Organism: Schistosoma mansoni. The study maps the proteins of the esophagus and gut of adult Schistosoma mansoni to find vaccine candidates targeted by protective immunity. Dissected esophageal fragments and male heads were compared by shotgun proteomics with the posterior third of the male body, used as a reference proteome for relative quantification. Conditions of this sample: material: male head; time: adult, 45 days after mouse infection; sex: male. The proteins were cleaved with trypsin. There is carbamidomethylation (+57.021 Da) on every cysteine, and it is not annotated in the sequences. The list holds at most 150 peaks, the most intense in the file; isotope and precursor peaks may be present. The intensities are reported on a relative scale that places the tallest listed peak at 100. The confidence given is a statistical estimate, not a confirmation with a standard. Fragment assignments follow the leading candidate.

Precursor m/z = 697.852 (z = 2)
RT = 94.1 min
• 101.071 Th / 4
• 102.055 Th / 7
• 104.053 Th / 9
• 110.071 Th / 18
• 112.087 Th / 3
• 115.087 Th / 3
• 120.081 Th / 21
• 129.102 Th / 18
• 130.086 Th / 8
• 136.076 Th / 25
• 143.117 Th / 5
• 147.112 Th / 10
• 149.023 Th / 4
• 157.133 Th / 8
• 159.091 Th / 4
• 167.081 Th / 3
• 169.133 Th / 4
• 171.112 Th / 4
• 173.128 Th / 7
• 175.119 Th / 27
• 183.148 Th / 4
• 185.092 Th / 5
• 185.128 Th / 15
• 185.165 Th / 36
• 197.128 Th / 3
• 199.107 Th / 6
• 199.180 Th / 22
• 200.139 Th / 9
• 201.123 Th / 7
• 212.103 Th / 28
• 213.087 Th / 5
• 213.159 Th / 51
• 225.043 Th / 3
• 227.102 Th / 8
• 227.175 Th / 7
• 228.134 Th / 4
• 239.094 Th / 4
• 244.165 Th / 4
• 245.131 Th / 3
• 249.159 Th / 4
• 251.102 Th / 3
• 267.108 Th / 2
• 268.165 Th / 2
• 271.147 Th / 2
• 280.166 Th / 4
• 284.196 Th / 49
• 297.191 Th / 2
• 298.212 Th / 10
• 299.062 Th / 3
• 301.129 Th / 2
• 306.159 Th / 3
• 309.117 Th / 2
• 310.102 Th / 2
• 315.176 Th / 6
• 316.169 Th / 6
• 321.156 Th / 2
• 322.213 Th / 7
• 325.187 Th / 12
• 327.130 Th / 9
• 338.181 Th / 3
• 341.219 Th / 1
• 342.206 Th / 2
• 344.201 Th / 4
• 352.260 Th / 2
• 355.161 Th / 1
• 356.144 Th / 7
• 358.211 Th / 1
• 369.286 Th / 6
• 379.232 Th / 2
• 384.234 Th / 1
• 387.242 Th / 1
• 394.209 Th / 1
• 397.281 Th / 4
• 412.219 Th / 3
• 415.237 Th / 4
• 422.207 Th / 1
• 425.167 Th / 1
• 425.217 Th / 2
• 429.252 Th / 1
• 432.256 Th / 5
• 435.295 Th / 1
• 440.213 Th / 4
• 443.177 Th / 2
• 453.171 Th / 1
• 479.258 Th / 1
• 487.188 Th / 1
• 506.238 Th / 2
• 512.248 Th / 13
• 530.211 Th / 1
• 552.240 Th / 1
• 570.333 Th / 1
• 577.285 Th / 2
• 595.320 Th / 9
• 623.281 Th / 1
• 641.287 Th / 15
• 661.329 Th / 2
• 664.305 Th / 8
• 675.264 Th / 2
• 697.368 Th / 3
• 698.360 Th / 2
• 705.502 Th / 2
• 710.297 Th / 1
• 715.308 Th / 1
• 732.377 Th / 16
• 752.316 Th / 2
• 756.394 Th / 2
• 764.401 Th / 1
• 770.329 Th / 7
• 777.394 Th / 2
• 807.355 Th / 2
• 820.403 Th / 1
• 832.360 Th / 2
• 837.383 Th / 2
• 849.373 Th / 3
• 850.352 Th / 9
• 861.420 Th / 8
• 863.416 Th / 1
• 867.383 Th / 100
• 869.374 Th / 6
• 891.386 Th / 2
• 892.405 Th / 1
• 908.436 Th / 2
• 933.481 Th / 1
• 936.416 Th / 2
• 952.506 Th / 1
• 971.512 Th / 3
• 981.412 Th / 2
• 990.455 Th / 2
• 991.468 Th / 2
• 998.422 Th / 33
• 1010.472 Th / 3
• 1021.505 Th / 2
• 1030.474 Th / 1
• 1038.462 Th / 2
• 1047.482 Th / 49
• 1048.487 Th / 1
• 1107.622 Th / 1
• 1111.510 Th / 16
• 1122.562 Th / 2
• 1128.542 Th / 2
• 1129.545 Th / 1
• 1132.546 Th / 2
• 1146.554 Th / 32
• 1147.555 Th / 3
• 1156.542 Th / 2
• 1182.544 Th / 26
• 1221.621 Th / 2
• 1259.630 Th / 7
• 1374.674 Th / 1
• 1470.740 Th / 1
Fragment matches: y1 +R at 175.119; y2 +Y at 338.181; y3 +S at 425.217; y4 +S at 512.248; y5 +E at 641.287; y6 +E at 770.329; y7 +P at 867.383; y8 +M at 998.422; y9 +L at 1111.510; y10 +A at 1182.544; b2 +VL at 213.159; b3 +A at 284.196; b4 +L at 397.281; y2-NH3 at 321.156; y5-H2O at 623.281; y6-H2O at 752.316; y7-H2O at 849.373; y7-NH3 at 850.352; a2 at 185.165; a4 at 369.286; internal LA-CO at 157.133; internal LA at 185.128; internal PE-CO at 199.107; internal PE at 227.102; internal LM at 245.131; internal SY at 251.102; internal LAL at 298.212; internal ALM at 316.169; internal PEE at 356.144; internal LALM at 429.252; internal PEES at 443.177; internal MPEE at 487.188; internal PEESS at 530.211; E immonium at 102.055; M immonium at 104.053; R-NH3 immonium at 112.087; Y immonium at 136.076
Best candidate: VLALMPEESSYR
Estimated confidence: confident
Modified residues: none
Molecular formula: C61H99N15O20S
Share of listed intensity explained: 50%
Cleavages seen: 10 of 11
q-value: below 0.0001
Source protein: Putative f1 (G4V672)
Residues: 33-44
Residues the ladder does not order: V1-L2